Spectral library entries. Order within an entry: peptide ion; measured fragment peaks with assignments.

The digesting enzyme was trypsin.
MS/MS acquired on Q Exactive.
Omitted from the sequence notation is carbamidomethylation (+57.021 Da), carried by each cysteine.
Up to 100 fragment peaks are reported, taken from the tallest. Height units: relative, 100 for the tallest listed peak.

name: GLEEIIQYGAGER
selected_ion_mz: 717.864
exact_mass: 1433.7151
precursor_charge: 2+
peak_mz   Rel. Int. label
-----------------------------
893.446   100       y8
780.361   61        y7
143.117   60        a2
171.112   47        b2
652.303   43        y6
259.091   38        int. EE
1006.527  27        y9
489.241   26        y5
175.119   23        y1
429.198   21        b4
300.156   20        b3
763.337   17        y7-NH3
110.072   16
1135.557  14        y10
102.055   14        imm. E
372.175   14        int. LEE
317.174   12
241.081   12        int. EE-H2O
120.081   10
136.075   10        imm. Y
1136.584  9
243.133   9         int. LE
129.102   8
187.071   7         int. GE
215.138   7         int. LE-CO
361.182   7         y3
242.150   6         int. IQ
1264.604  6         y11
442.326   5
497.256   5
199.180   5
101.071   5         imm. Q
344.155   5         y3-NH3
411.187   5         b4-H2O
197.126   4
635.280   4         y6-NH3
401.203   4         a4
858.406   4
762.352   4         y7-H2O
147.112   4
231.095   4         int. EE-CO
158.092   4         y1-NH3
472.211   4         y5-NH3
542.278   4         b5
1184.075  3
130.065   3
354.165   3         int. LEE-H2O
282.144   3         b3-H2O
381.187   3
159.112   3
213.086   3
130.086   3
185.165   3
201.122   3
449.153   3
226.685   2
367.233   2
383.196   2
326.173   2
432.220   2         y4
310.176   2
211.179   2
292.128   2         int. QY
152.931   2
226.082   2
244.093   2
315.130   2         int. GAGE
258.108   2         int. AGE
116.071   2
225.098   2
244.740   2
304.418   2
100.119   2
Reliability: secure

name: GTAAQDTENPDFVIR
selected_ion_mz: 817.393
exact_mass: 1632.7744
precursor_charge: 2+
peak_mz   Rel. Int. label
-----------------------------
212.103   100       b3-H2O
746.416   87        y6
1090.542  80        y9
534.339   78        y4
860.456   65        y7
1205.577  63        y10
989.497   47        y8
175.118   40        y1
1206.563  34
141.065   31        b2-H2O
230.113   31        b3
1333.622  25        y11
167.081   24
288.201   22        y2
101.071   19        imm. Q
442.260   18
301.149   11        b4
1316.588  11        y11-NH3
200.102   10        int. AQ
299.061   10
159.076   9         b2
387.268   9         y3
120.081   8         imm. F
1317.328  8
185.091   8         int. PD-CO
459.224   8         int. PDFV
327.129   7         int. NPD
143.081   7         int. AA
183.075   7
442.322   7
273.154   7         a4
1187.578  7         y10-H2O
285.009   6
173.092   6         int. TA
213.085   6         int. PD
115.086   5         int. AA-CO
649.353   5         y5
255.144   5
617.948   5
341.144   5         int. ENP
315.130   5         int. AQD
244.091   4         int. QD
355.069   4
227.067   4
271.139   4         int. AAQ
112.929   4
156.547   4
131.081   4         a2
100.232   4
125.627   4
184.109   4
104.171   3
Reliability: secure

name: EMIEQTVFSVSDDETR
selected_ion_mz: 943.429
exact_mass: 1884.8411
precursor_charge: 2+
peak_mz   Rel. Int. label
-----------------------------
1055.465  100       y9
1255.582  50        y11
1154.535  46        y10
908.397   39        y8
722.296   26        y6
1512.683  24        y13
261.091   17        b2
1383.645  16        y12
520.238   16        y4
821.364   13        y7
233.096   10        a2
1298.602  9
1366.623  8         b12
405.210   8         y3
696.302   8
243.134   8         int. IE
276.167   7         y2
1625.757  7         y14
1494.665  7         y13-H2O
356.165   6         b3-H2O
341.146   5         int. EQT-H2O
341.219   5
374.175   5         b3
175.119   5         y1
1367.608  4
714.313   4         b6-H2O
185.092   4
371.193   4         int. IEQ
1037.455  4         y9-H2O
258.109   4         int. EQ
240.098   4         int. EQ-H2O
199.323   3
213.088   3
312.156   3
1365.634  3         y12-H2O
323.136   3
212.103   3
1477.643  3
503.217   3         b4
328.170   3
635.264   3         y5
201.087   2
1237.572  2         y11-H2O
215.139   2         int. IE-CO
136.076   2
878.436   2
1211.543  2
440.214   2
243.080   2         b2-H2O
795.374   1
443.198   1
890.385   1         y8-H2O
454.232   1
1729.915  1
459.219   1
1136.531  1         y10-H2O
485.208   1         b4-H2O
601.230   1
715.303   1         b6-NH3
173.092   1
317.176   1
201.124   1         int. TV
1281.606  1
502.230   1         y4-H2O
657.339   1
556.283   1
244.167   1
359.156   1         int. EQT
685.321   1
Reliability: secure

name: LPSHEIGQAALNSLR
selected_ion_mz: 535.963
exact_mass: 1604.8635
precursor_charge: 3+
peak_mz   Rel. Int. label
-----------------------------
600.336   100
602.363   72        y5
489.279   67        y4
260.140   61
673.398   61        y6
744.436   43        y7
288.135   42
257.124   35        int. GQA
373.173   32
299.063   31
564.279   30        b5
136.076   29
175.119   29        y1
110.072   26        imm. H
132.081   25
325.188   24
451.192   22        int. PSHE
375.235   20        y3
472.251   19        y4-NH3
120.081   18
390.199   18
454.230   18
101.071   17        imm. Q
315.166   16        int. LNS
157.134   16
359.172   15
784.451   15
211.144   15        b2
129.103   14
749.356   14
130.065   13
713.416   13
267.109   12
186.087   11
183.149   11        a2
147.113   10
249.160   10
228.134   9
225.099   9
159.092   9
862.439   9         b8
167.055   8
751.407   8
621.299   7         int. PSHEIG
242.114   7
297.156   7         int. LNS-H2O
375.183   7
102.055   7         imm. E
677.354   6         b6
820.394   6
734.382   6         b7
382.135   6
115.087   6
638.325   6
271.176   5         y2-NH3
415.037   5
361.185   5
354.140   5         int. SHE
503.284   5
929.528   5         y9
299.172   5         int. IGQ
288.203   5         y2
795.378   5
583.308   5
319.665   4
268.645   4
173.129   4
130.087   4
1043.587  4
283.143   4
423.200   4
750.349   4
344.978   4
185.129   4
202.083   4
590.295   4
276.156   4
143.081   4
933.475   4         b9
649.365   4         a6
339.111   4
934.492   4
870.591   3
411.209   3
111.994   3
291.168   3
489.213   3
930.511   3
322.152   3         int. PSH
112.087   3         imm. R-NH3
392.146   3
727.410   3         y7-NH3
447.984   3
183.114   3
582.322   3
171.076   3
304.141   3         int. PSH-H2O
211.107   3
201.123   3
116.072   3
Reliability: secure